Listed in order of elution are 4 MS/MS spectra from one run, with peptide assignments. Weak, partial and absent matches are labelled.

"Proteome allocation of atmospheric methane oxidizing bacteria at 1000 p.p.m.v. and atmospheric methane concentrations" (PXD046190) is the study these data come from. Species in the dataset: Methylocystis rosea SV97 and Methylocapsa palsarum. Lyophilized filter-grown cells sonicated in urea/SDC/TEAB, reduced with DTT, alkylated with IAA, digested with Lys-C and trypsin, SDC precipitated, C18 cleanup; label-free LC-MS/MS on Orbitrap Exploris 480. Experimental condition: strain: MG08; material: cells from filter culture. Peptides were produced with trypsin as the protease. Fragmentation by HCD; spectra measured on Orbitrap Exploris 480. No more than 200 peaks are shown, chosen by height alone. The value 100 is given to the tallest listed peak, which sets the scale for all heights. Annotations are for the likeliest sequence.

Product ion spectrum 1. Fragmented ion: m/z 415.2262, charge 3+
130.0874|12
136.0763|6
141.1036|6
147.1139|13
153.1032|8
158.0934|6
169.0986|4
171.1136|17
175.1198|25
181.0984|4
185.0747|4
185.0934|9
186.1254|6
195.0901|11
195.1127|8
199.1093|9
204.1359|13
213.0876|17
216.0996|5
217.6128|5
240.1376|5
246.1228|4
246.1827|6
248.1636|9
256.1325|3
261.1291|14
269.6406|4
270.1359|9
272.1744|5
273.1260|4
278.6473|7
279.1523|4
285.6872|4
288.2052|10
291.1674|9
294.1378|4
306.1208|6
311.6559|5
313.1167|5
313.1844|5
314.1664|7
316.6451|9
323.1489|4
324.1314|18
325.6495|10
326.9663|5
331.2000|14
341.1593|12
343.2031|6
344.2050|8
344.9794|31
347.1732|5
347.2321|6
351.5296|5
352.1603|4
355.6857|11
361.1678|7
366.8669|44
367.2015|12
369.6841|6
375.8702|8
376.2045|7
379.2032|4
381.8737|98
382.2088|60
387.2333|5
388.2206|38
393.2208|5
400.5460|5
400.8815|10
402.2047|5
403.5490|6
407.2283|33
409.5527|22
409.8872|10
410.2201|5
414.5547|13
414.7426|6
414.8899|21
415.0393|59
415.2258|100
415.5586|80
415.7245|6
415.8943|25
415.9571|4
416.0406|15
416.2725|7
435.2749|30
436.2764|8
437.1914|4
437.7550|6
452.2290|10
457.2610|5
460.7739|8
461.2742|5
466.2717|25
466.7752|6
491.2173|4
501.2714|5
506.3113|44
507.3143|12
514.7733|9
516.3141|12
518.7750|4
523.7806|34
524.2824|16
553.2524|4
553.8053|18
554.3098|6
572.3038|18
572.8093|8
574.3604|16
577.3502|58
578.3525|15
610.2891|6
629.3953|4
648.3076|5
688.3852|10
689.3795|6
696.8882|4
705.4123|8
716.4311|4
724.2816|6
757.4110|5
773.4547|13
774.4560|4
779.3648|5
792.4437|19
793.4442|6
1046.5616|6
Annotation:
175.1198	y(1) +R
288.2052	y(2) +L
435.2749	y(3) +F
506.3113	y(4) +A
577.3502	y(5) +A
705.4123	y(6) +Q
792.4437	y(7) +S
460.7739	y(8)^2 +K
553.8053	y(10)^2 +GE
195.0901	b(2) +HG
324.1314	b(3) +E
452.2290	b(4) +K
270.1359	b(5)^2 +S
369.6841	b(7)^2 +QA
158.0934	y(1)-17
688.3852	y(6)-17
306.1208	b(3)-18
217.6128	b(4)-18^2
261.1291	b(5)-18^2
325.6495	b(6)-17^2
361.1678	b(7)-17^2
409.5527	precursor-17^3
415.2258	precursor^3
402.2047	GEKS internal
409.8872	precursor-17^3 13C
410.2201	precursor-17^3 13C2
415.5586	precursor^3 13C
415.8943	precursor^3 13C2
436.2764	y(3) 13C
461.2742	y(8)^2 13C
507.3143	y(4) 13C
554.3098	y(10)^2 13C
578.3525	y(5) 13C
793.4442	y(7) 13C
Peptide: HGEKSQAAFLR, probability 99%

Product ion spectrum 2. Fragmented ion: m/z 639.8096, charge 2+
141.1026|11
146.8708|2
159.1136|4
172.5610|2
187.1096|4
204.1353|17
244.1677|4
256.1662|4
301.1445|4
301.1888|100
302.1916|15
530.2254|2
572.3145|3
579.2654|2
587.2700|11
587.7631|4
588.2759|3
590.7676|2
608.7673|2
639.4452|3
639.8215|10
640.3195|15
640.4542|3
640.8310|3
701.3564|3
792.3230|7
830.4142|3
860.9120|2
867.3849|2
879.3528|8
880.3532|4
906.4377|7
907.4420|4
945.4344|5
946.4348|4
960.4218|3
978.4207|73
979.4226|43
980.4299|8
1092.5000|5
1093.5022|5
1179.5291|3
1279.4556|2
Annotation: no assignments
Peptide: no peptide assigned

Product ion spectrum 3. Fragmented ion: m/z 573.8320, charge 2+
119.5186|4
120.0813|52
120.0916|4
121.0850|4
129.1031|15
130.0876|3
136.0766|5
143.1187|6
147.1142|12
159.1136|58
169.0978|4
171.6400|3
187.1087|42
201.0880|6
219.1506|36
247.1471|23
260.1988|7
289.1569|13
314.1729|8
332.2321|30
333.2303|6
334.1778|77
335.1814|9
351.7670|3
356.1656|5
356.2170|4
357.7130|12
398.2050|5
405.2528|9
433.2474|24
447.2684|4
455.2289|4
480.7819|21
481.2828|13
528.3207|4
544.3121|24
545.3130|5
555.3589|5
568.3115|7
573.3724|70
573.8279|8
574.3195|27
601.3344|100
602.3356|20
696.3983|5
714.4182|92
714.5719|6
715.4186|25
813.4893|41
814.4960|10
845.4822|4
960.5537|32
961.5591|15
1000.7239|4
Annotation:
147.1142	y(1) +K
332.2321	y(2) +K[Carbamidomethyl]
544.3121	y(4) +PD
601.3344	y(5) +G
714.4182	y(6) +I
357.7130	y(6)^2
813.4893	y(7) +V
960.5537	y(8) +F
480.7819	y(8)^2
187.1087	b(2) +SV
334.1778	b(3) +F
433.2474	b(4) +V
129.1031	y(1)-18
130.0876	y(1)-17
169.0978	b(2)-18
528.3207	b(5)-18
159.1136	a(2)
405.2528	a(4)
219.1506	VF-28 internal
247.1471	VF internal
398.2050	PDK[Carbamidomethyl] internal
455.2289	GPDK[Carbamidomethyl] internal
120.0813	immonium F
121.0850	immonium F 13C
335.1814	b(3) 13C
481.2828	y(8)^2 13C
545.3130	y(4) 13C
602.3356	y(5) 13C
715.4186	y(6) 13C
814.4960	y(7) 13C
961.5591	y(8) 13C
Peptide: SVFVIGPDK[Carbamidomethyl]K, probability 75%

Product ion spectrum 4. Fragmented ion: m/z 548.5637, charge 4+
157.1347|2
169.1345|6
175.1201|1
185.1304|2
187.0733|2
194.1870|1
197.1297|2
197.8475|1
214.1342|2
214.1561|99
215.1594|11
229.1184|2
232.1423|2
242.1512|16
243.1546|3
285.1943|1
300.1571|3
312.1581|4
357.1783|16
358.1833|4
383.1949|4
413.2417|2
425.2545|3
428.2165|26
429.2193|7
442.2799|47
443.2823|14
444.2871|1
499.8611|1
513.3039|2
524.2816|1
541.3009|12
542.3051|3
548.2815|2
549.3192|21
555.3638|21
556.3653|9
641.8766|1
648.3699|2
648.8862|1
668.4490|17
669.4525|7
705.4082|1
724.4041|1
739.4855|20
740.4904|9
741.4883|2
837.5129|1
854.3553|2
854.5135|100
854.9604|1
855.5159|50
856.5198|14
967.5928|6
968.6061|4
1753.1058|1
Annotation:
175.1201	y(1) +R
232.1423	y(2) +G
442.2799	y(4) +PI
555.3638	y(5) +I
668.4490	y(6) +L
739.4855	y(7) +A
854.5135	y(8) +D
967.5928	y(9) +I
425.2545	y(4)-17
157.1347	AI-28 internal
185.1304	AI internal
187.0733	DA internal
229.1184	ID internal
300.1571	AID internal
413.2417	IDAL internal
443.2823	y(4) 13C
444.2871	y(4) 13C2
556.3653	y(5) 13C
669.4525	y(6) 13C
740.4904	y(7) 13C
741.4883	y(7) 13C2
855.5159	y(8) 13C
856.5198	y(8) 13C2
Peptide: SVHEPMATGLKAIDALIPIGR picked at isotope +2, probability 90%